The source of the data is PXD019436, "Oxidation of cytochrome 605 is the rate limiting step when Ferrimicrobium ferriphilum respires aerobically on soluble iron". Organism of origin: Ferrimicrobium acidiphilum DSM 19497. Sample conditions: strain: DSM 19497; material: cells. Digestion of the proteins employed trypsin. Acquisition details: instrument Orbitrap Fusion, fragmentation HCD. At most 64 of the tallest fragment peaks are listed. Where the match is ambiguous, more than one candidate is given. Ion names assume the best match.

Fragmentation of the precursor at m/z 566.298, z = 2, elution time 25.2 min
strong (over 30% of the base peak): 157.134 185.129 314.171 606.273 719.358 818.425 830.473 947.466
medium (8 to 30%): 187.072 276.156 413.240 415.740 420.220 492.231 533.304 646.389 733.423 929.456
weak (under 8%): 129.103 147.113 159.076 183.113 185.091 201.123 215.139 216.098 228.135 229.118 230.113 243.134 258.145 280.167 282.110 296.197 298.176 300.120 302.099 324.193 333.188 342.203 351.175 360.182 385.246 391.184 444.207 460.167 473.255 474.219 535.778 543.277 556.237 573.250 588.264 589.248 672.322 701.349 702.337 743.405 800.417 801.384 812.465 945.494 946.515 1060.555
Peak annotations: 947.466 [y8]; 157.134 [a2]; 719.358 [y6]; 818.425 [y7]; 185.129 [b2]; 606.273 [y5]; 314.171 [b3]; 929.456 [y8-18]; 492.231 [y4]; 276.156 [y2]; 413.240 [b4]; 589.248 [y5-17]; 391.184 [y3]; 201.123 [internal-EV-28]; 243.134 [internal-LE]; 258.145 [y2-18]; 229.118 [internal-EV]; 360.182 [y6(2+)]; 385.246 [a4]; 701.349 [y6-18]; 342.203 [internal-LEV]; 228.135 [internal-IN]; 444.207 [internal-INTD]; 702.337 [y6-17]; 215.139 [internal-LE-28]; 1060.555 [y9]; 460.167 [internal-NTDE]; 147.113 [y1]; 474.219 [y4-18]; 324.193 [internal-LEV-18]; 588.264 [y5-18]; 800.417 [y7-18]; 351.175 [y6-18(2+)]; 129.103 [y1-18]; 216.098 [internal-NT]
Top candidate: ALEVINTDEK
Confidence: 99%
Molecular formula: C48H82N12O19
Theoretical neutral mass: 1130.5819 Da
Intensity explained: 77%
Bond coverage: 9 of 9
Protein: Succinate--CoA ligase [ADP-forming] subunit beta (sucC, A0A0D8FTE7)
Protein positions: 293-302
Species: Ferrimicrobium acidiphilum
Precursor neutral mass: 1130.581 Da
Specificity: one end was not made by the enzyme
Residues whose order the peaks leave open: none